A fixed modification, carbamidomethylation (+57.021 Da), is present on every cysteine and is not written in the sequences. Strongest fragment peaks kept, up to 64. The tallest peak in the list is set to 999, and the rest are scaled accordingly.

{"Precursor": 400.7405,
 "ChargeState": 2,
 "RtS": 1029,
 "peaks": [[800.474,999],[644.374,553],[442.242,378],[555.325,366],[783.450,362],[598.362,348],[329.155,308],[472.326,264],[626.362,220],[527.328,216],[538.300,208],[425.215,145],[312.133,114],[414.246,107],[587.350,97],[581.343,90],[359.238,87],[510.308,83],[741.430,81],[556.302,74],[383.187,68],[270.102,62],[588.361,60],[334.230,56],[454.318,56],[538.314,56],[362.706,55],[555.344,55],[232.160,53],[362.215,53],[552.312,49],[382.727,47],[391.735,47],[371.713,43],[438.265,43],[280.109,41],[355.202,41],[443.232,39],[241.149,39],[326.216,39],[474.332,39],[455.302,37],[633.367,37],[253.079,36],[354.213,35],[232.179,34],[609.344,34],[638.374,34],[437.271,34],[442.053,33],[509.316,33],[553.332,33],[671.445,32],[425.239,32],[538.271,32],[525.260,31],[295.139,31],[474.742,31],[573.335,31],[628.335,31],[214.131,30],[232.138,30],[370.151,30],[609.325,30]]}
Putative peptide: RGDLLAR, 99%
PTMs: none | Molecular formula: C33H61N13O10 | Theoretical neutral mass: 799.4664 Da | Mass error: +0.0 ppm | Explained intensity: 61% | Cleavages seen: 6 of 6 | Species: Caulobacter vibrioides | Residues the ladder does not order: none
Peaks accounted for: b2 (214.131); b3-NH3 (312.133); b3 (329.155); y3 (359.238); prec-H2O^2+ (391.735); a4 (414.246); b4-NH3 (425.215); b4 (442.242); y4-NH3 (455.302); y4 (472.326); a5 (527.328); b5-NH3 (538.300); b5 (555.325); y5 (587.350); b6-NH3 (609.344); b6 (626.362); y6 (644.374); prec (800.474)

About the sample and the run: Sample source (organism): Caulobacter vibrioides NA1000. The study examines how Caulobacter vibrioides delivers copper to its aa3-type and cbb3-type cytochrome c oxidases, including the roles of the FixI ATPase, the PccA chaperone, CtaG and the outer membrane receptor TccA. Label-free proteomics compared whole-cell proteomes of wild type and Cu-trafficking or oxidase mutants, and of cells grown aerobically or microaerobically in PYE medium. Recorded for this sample: strain: NA1000; material: whole cells. Enzyme used for proteolysis: trypsin. Instrument: timsTOF Pro.